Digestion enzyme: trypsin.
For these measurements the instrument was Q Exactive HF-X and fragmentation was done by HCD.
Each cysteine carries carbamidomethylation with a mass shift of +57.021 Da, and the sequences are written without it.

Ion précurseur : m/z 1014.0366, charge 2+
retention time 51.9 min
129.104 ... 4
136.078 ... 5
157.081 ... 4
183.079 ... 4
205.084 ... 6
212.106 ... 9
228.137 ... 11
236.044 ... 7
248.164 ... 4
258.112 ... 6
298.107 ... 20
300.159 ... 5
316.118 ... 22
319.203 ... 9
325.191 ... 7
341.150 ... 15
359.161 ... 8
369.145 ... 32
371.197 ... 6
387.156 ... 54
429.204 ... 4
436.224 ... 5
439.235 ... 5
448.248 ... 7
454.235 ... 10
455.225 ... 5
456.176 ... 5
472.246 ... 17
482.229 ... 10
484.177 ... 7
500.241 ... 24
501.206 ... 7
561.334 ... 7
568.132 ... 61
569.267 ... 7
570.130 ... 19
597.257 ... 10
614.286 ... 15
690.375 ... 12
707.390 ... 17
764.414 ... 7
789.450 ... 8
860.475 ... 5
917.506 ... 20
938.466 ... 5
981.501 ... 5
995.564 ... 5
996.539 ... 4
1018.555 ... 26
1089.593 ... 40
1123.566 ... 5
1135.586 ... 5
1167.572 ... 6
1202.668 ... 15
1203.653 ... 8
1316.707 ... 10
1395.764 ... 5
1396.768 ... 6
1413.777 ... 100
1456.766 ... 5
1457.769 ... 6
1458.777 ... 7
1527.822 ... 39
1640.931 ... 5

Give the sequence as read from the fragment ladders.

The precursor at m/z 1014.0366, charge 2+, has a neutral mass of 2026.059 Da.

y series, C-terminal residue first, counted from water plus a proton (19.018):
y2 248.164: +229.146 = tentatively K + T, order unknown
y3 319.203: +71.039 = A
y4 448.248: +129.045 = E
y5 561.334: +113.086 = L/I
y6 690.375: +129.041 = E
y7 789.450: +99.075 = V
y8 860.475: +71.025 = A
y9 917.506: +57.031 = G
y10 1018.555: +101.049 = T
y11 1089.593: +71.038 = A
y12 1202.668: +113.075 = L/I
y14 1413.777: +211.109 = tentatively N + P, order unknown
y15 1527.822: +114.045 = N
From the last y ion to the intact peptide (MH+): 499.24 = an open gap

In the b series, reading runs from the N-terminus and begins at a proton (1.007):
b? 316.118: +315.111 = tentatively E + W, order unknown
b? 387.156: +71.038 = A
b? 500.241: +113.085 = L/I
b? 614.286: +114.045 = N
b? 938.466: +324.180 = an open gap
b? 1167.572: +229.106 = tentatively Q + T, order unknown

Putting the steps together: [315.111 Da]ALN[211.109 Da]LATGAVELEA[229.146 Da]. This is not a full sequence. Read L as L or I.

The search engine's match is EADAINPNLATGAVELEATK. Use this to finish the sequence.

315.111 = EAD (calculated 315.107)
211.109 = PN (calculated 211.096)
229.146 = TK (calculated 229.143)
Peptide mass: 2026.022 Da (calculated).

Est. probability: 0.99
Matched peaks: 129.10: y1-H2O, 183.08: b2-H2O, 212.11: int. NP, 228.14: int. IN, 248.16: y2, 258.11: int. ADA, 298.11: b3-H2O, 300.16: int. DAI, 316.12: b3, 319.20: y3, 325.19: int. INP, 359.16: a4, 369.15: b4-H2O, 371.20: int. ADAI, 387.16: b4, 439.24: int. INPN, 448.25: y4, 472.25: a5, 482.23: b5-H2O, 500.24: b5, 561.33: y5, 597.26: b6-NH3, 614.29: b6, 690.38: y6, 707.39: y14++, 764.41: y15++, 789.45: y7, 860.48: y8, 917.51: y9, 938.47: b9, 1018.56: y10, 1089.59: y11, 1167.57: b12, 1202.67: y12, 1395.76: y14-H2O, 1396.77: y14-H2O iso1, 1413.78: y14, 1527.82: y15